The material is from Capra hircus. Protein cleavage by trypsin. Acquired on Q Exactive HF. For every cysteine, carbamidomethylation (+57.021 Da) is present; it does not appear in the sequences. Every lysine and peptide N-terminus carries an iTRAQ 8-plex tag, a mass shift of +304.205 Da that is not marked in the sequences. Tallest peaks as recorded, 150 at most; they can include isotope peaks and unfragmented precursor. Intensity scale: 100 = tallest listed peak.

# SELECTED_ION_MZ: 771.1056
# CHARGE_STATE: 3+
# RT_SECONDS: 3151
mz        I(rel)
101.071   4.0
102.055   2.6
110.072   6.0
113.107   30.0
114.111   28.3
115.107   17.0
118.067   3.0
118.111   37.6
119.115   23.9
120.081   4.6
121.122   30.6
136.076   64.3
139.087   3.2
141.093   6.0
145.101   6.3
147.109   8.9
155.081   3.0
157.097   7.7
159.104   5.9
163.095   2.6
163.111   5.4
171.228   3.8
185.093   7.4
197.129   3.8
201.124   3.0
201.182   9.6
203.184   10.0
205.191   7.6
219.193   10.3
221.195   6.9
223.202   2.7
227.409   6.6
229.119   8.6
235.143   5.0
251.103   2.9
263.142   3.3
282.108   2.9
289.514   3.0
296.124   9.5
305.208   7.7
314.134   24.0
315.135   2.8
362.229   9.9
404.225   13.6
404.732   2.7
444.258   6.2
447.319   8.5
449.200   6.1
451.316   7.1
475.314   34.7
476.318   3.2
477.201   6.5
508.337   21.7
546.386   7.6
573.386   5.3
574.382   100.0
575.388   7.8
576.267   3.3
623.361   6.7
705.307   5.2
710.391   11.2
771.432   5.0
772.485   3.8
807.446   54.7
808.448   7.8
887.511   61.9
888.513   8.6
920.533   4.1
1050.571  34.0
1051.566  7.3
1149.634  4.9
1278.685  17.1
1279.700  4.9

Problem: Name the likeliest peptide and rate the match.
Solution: GLVPTDYVEILPSDGK
How sure: 99%
Could also be: none close

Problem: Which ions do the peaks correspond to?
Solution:
m/z 451.32: y1 +K
m/z 508.34: y2 +G
m/z 623.36: y3 +D
m/z 710.39: y4 +S
m/z 807.45: y5 +P
m/z 404.23: y5²⁺
m/z 920.53: y6 +L
m/z 362.23: b1 +G
m/z 475.31: b2 +L
m/z 574.38: b3 +V
m/z 887.51: b6 +PTD
m/z 1050.57: b7 +Y
m/z 1149.63: b8 +V
m/z 1278.69: b9 +E
m/z 447.32: a2
m/z 546.39: a3
m/z 157.10: int PS-CO
m/z 185.09: int PS
m/z 197.13: int VP
m/z 201.12: int VE-CO
m/z 229.12: int VE
m/z 296.12: int PTD-H2O
m/z 314.13: int PTD
m/z 705.31: int PTDYVE
m/z 102.06: immonium E
m/z 136.08: immonium Y
m/z 305.21: whole tag
m/z 113.11: reporter
m/z 114.11: reporter
m/z 115.11: reporter
m/z 118.11: reporter
m/z 119.12: reporter
m/z 121.12: reporter
m/z 315.14: int PTD 13C
m/z 476.32: b2 13C
m/z 575.39: b3 13C
m/z 808.45: y5 13C
m/z 888.51: b6 13C
m/z 1051.57: b7 13C

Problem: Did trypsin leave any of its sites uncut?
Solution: Zero missed sites.